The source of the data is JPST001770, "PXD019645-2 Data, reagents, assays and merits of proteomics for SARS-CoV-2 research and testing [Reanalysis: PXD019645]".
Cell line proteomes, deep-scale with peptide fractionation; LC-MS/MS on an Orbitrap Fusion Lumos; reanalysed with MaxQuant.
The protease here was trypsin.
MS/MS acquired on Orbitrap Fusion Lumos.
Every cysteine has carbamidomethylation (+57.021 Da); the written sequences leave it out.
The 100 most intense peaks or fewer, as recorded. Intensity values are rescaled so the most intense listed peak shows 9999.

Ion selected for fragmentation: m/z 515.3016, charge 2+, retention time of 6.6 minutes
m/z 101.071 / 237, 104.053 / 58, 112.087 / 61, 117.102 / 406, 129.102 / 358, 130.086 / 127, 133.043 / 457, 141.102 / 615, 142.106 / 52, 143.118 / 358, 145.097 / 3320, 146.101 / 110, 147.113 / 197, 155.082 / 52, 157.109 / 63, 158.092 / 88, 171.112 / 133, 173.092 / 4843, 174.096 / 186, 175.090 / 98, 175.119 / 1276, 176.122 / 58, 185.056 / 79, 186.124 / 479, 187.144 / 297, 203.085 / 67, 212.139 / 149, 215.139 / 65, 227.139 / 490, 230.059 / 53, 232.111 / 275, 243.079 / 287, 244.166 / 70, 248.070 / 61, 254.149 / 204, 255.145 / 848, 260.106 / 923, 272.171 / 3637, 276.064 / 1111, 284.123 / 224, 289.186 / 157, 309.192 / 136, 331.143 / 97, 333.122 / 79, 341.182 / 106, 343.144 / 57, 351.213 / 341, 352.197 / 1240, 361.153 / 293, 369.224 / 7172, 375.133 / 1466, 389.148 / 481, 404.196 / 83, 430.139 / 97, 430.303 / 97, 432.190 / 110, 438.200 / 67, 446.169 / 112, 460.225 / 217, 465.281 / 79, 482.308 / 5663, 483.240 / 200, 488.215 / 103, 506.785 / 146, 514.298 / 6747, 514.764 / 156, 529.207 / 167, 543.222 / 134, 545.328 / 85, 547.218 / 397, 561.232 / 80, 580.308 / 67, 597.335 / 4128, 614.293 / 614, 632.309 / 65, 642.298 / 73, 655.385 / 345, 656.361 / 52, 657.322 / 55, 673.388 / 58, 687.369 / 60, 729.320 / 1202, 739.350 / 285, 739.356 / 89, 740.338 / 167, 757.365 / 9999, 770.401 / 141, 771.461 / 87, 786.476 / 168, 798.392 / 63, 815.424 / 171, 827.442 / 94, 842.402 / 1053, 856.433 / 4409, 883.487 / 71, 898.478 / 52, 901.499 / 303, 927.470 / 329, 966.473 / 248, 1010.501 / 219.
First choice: KDIQDGLLK
Confidence: strong, 90%
Lower-ranked matches: -
Error: +2.0 ppm
Matched intensity: 3%
Bond coverage: 8 of 8
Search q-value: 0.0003
Order taken from the database: none
Assigned peaks: 147.11 [y1 +K]; 430.30 [y4 +GLL]; 545.33 [y5 +D]; 673.39 [y6 +Q]; 786.48 [y7 +I]; 901.50 [y8 +D]; 657.32 [b6]; 770.40 [b7 +L]; 883.49 [b8 +L]; 129.10 [y1-18]; 130.09 [y1-17]; 655.39 [y6-18]; 656.36 [y6-17]; 506.79 [p-17^2]; 101.07 [imm. Q]